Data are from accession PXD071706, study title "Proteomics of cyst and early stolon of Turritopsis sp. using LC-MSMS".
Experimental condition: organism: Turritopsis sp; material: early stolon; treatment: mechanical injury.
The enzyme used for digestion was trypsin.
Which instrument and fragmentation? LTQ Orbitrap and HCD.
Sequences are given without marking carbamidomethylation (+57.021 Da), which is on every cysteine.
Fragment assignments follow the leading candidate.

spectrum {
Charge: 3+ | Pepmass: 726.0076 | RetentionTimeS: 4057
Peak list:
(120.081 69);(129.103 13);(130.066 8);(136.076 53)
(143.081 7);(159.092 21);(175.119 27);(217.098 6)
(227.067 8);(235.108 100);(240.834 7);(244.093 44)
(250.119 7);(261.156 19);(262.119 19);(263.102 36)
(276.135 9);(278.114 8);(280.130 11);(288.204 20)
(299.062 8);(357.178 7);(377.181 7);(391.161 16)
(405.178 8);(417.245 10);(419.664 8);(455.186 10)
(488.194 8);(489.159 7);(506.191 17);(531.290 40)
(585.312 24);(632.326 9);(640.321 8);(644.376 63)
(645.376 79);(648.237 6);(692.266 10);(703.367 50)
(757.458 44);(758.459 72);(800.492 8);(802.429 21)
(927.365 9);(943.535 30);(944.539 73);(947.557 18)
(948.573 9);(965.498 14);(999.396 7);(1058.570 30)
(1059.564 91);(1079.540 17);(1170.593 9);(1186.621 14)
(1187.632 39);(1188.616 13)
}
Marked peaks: F immonium 120.081; y1-H2O 129.103; Y immonium 136.076; y2 261.156; b2 262.119; y5 632.326; y6 703.367; y7 802.429; b8 927.365; y8 965.498; y9 1079.540
Assignment: FNMDNFSAAVNYVAEELNK
Estimated confidence: probable
Chemical formula: C96H142N24O32S
Calculated monoisotopic mass: 2174.9943 Da
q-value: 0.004
Measured neutral mass: 2175.001 Da
Order not shown by the fragments: F1-N2, M3-A8, A9-V10, E15-L17, N18-K19